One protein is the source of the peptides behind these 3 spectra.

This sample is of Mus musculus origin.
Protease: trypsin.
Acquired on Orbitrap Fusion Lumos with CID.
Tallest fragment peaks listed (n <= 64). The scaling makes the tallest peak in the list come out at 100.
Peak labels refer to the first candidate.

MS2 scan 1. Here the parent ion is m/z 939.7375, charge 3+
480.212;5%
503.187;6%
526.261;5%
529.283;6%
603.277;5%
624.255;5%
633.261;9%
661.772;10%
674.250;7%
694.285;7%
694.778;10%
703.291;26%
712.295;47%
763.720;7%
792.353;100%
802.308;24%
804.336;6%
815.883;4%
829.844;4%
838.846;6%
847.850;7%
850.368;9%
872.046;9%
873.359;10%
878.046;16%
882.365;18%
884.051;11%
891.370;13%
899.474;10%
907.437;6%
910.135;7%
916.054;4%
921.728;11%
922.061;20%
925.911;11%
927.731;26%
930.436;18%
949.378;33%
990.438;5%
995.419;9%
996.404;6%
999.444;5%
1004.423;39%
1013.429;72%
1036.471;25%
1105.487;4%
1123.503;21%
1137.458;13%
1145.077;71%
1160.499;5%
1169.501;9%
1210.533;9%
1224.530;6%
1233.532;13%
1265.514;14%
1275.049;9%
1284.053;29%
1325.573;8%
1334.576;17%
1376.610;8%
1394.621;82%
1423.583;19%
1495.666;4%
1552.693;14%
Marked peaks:
480.212 y4
792.353 y7
1036.471 y9
1123.503 y10
1210.533 y11
1394.621 y13
1495.666 y14
1552.693 y15
503.187 b4
674.250 b6
802.308 b7
949.378 b8
1137.458 b10
1265.514 b11
633.261 b11++
661.772 b12++
1423.583 b13
712.295 b13++
804.336 b15++
847.850 b16++
891.370 b17++
1013.429 b19++
1169.501 b22++
1233.532 b23++
1284.053 b24++
1334.576 b25++
1376.610 y13-H2O
624.255 b11-H2O++
703.291 b13-H2O++
838.846 b16-H2O++
882.365 b17-H2O++
1004.423 b19-H2O++
1160.499 b22-H2O++
1224.530 b23-H2O++
1275.049 b24-H2O++
1325.573 b25-H2O++
603.277 internal PSSSPF
Best hit: HDSYGNQFSTQGTPSSSPFPSQQTTM (near certain)

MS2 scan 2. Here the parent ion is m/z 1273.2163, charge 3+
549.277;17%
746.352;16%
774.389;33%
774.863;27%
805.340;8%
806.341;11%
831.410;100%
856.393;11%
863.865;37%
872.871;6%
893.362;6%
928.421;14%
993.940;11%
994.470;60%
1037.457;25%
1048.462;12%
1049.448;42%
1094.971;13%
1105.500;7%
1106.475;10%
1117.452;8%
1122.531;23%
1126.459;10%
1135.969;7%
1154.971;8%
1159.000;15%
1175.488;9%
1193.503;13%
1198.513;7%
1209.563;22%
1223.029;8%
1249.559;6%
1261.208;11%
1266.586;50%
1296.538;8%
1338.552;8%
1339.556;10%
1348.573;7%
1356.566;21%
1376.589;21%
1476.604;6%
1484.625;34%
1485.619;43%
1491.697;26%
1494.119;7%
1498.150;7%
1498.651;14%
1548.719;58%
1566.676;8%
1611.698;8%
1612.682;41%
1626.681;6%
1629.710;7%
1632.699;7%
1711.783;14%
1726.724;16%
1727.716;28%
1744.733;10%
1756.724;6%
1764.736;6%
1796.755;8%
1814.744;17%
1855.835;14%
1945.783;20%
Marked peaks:
549.277 y5
774.389 y7
831.410 y8
994.470 y9
1122.531 y10
1209.563 y11
1266.586 y12
1491.697 y14
746.352 y14++
1548.719 y15
774.863 y15++
1711.783 y16
856.393 y16++
1855.835 y18
928.421 y18++
993.940 y19++
1037.457 y20++
1094.971 y21++
1159.000 y22++
1223.029 y23++
1376.589 y26++
1498.150 y29++
1566.676 y30++
1796.755 y35++
1629.710 b16
1744.733 b17
872.871 b17++
1494.119 b29++
1249.559 y12-NH3
805.340 b8-H2O
893.362 b9-NH3
1048.462 b11-H2O
1049.448 b11-NH3
1106.475 b12-NH3
1193.503 b13-NH3
1356.566 b14-NH3
1484.625 b15-NH3
1611.698 b16-H2O
1612.682 b16-NH3
1726.724 b17-H2O
1727.716 b17-NH3
863.865 b17-H2O++
1814.744 b18-NH3
1945.783 b19-NH3
1126.459 b22-H2O++
1154.971 b23-H2O++
1296.538 b26-NH3++
1339.556 b27-H2O++
1485.619 b29-NH3++
1626.681 b32-NH3++
1764.736 b35-H2O++
1498.651 y29++ M+1
Best hit: QPSGGQMHSGVGSYQQN(+0.98)SMGSYGPQGSQYGPQGGYPR (near certain)

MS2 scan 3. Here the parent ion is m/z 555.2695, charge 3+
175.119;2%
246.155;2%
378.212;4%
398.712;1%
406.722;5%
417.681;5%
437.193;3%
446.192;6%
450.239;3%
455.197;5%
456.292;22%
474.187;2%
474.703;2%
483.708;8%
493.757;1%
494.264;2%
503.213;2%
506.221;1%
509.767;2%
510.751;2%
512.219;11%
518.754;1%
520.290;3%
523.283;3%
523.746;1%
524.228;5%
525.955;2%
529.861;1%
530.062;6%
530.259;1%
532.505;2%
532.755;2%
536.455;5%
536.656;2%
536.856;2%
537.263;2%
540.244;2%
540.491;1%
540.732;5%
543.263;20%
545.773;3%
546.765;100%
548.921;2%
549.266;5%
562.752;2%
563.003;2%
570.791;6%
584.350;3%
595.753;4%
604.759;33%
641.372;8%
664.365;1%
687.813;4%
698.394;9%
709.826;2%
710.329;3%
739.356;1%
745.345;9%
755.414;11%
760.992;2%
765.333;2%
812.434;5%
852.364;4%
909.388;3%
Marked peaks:
175.119 y1
246.155 y2
456.292 y4
584.350 y5
641.372 y6
698.394 y7
755.414 y8
378.212 y8++
812.434 y9
406.722 y9++
450.239 y10++
493.757 y11++
570.791 y13++
437.193 b4
524.228 b5
765.333 b8
852.364 b9
909.388 b10
455.197 b10++
483.708 b11++
512.219 b12++
540.732 b13++
604.759 b14++
709.826 b16++
745.345 b17++
506.221 b5-H2O
417.681 b9-H2O++
446.192 b10-H2O++
474.703 b11-H2O++
503.213 b12-H2O++
595.753 b14-H2O++
549.266 precursor-H2O+++
710.329 b16++ M+1
Best hit: HAPMSPGSSGGGGQPLAR (near certain)

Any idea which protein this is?
AT-rich interactive domain-containing protein 1A (Arid1a, A2BH40).